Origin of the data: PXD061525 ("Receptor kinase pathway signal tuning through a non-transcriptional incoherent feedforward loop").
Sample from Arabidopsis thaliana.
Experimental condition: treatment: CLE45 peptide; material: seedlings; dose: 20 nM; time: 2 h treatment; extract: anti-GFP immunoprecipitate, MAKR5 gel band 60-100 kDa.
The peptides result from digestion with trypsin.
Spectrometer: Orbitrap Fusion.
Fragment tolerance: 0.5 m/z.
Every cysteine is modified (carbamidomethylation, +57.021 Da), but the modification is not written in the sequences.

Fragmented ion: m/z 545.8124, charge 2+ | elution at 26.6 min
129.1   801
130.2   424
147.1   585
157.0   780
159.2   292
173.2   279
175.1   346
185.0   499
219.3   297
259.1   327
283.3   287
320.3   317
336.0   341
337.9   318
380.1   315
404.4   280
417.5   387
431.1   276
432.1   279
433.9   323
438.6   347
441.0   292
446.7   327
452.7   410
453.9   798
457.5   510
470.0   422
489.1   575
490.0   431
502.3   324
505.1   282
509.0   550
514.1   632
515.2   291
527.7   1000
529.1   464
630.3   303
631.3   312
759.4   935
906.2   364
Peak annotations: {"y1": 147.1, "y5": 630.3, "y6": 759.4, "y6 2+": 380.1, "y7": 906.2, "y7 2+": 453.9, "y8 2+": 489.1, "b2": 185.0, "y1-H2O": 129.1, "a2": 157.0}
Rank 1: LAM[Oxidation]EEIKLK (very strong)
Mods: oxidation on M3
Calculated mass: 1089.6104 Da
Mass error: -0.1 ppm
Intensity explained: 34%
Order taken from the database: E5-L8